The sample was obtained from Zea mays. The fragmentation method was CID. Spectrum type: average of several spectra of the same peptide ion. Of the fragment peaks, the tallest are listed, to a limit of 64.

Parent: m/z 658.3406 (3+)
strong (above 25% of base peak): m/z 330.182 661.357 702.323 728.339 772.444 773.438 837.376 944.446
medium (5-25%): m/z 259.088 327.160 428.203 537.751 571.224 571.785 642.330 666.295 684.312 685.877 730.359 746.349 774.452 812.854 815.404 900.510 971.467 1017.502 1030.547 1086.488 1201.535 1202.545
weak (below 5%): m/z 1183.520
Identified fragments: 259.09 (int EE), 327.16 (b4-H2O), 330.18 (y6 2+), 642.33 (y6-NH3), 684.31 (b7-H2O), 685.88 (y12 2+), 702.32 (b7), 772.44 (y7), 773.44 (y7 isotope), 774.45 (y7 2nd isotope), 815.40 (b8), 900.51 (y8), 944.45 (b9), 1183.52 (b11-H2O), 1201.54 (b11)
What it could be:
- GSSIEEVIEEQIPSTVQK 90%
Modified residues: none
Chemical formula: C84H141N21O33
Share of listed intensity explained: 61%